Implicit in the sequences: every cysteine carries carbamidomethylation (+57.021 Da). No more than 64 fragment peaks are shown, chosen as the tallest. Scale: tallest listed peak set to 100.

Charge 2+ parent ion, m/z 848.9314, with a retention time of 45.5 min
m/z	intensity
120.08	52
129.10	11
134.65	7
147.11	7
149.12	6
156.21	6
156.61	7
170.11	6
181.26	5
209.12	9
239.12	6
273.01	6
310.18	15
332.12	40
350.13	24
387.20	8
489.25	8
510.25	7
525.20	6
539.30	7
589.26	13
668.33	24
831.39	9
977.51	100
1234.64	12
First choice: DSFLGSIPGKNAAEYK, 0.90
PTMs: none | Cleavages seen: 6 of 15
Annotation: 120.08: imm. F, 129.10: y1-H2O, 147.11: y1, 310.18: y2, 332.12: b3-H2O, 350.13: b3, 489.25: y9++, 510.25: y4, 539.30: int(PGKNAA), 589.26: b6-H2O, 977.51: y9, 1234.64: y12

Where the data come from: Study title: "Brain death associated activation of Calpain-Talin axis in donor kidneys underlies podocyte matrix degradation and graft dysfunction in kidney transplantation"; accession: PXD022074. The analysed material came from Homo sapiens. Experimental condition: run type: fraction series; material: kidney cortex biopsy, pooled; fraction: gel slice 07. The digestion used trypsin. Instrument | Q Exactive HF.